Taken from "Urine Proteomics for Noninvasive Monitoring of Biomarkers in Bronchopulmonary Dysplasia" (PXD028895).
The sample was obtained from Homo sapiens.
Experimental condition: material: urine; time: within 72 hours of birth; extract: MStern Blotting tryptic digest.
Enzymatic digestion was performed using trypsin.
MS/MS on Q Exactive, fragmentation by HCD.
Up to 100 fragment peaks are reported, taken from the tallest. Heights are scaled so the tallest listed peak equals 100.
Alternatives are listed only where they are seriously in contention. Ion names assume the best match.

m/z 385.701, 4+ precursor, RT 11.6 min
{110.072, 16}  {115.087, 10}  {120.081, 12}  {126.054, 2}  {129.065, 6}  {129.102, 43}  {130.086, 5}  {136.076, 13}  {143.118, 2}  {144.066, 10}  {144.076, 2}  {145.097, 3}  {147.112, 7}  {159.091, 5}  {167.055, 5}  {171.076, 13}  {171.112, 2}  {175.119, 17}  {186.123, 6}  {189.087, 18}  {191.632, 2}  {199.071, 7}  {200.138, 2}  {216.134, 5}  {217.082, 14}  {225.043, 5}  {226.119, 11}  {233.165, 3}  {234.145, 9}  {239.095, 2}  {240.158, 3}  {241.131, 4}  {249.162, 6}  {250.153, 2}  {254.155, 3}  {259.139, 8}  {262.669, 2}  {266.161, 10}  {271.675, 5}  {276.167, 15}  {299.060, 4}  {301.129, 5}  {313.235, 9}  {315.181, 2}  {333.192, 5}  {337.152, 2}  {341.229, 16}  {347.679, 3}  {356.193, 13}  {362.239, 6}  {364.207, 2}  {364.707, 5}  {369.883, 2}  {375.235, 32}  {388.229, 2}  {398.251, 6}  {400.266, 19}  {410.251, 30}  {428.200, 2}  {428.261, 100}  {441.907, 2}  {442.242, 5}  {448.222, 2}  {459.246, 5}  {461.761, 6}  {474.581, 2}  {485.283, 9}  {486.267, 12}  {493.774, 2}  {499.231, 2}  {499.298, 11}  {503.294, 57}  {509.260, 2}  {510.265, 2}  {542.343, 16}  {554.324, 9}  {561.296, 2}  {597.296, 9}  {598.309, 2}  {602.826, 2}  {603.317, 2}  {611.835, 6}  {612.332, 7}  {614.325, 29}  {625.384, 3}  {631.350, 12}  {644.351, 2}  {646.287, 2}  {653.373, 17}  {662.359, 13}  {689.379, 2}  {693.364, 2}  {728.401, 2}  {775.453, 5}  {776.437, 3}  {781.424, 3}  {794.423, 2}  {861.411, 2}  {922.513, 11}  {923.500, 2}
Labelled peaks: {"y1 +K": 147.112, "y2 +S": 234.145, "y3 +K": 362.239, "y4 +H": 499.298, "y4++": 250.153, "y5 +Y": 662.359, "y6 +L": 775.453, "y6++": 388.229, "y7 +F": 922.513, "y7++": 461.761, "y9++ +GK": 554.324, "y9+++": 369.883, "y10++ +D": 611.835, "y11+++ +T": 441.907, "b2 +TD": 217.082, "y1-H2O": 129.102, "y1-NH3": 130.086, "y2-H2O": 216.134, "y5-H2O": 644.351, "y10-H2O++": 602.826, "y10-NH3++": 603.317, "b2-H2O": 199.071, "b6-NH3++": 301.129, "a2": 189.087, "internal GKF": 333.192, "internal DGKF": 448.222, "imm H": 110.072, "imm F": 120.081, "imm Y": 136.076, "y10++ M+1": 612.332}
Putative peptide: TDTDGKFLYHKSK, probability 99%
Modifications: none
Molecular formula: C69H106N18O22
Monoisotopic mass: 1538.7729 Da
Matched intensity: 29%
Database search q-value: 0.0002
Organism: Homo sapiens
Stretches of unproven order: T1-D2, G5-K6
Probable co-eluting peptide: RALSPQQVTR (3+), giving y1 175.119, y2 276.167, b3 341.229, y3 375.235, b4 428.261, y4 503.294, y5 631.350, b6 653.373, y6 728.401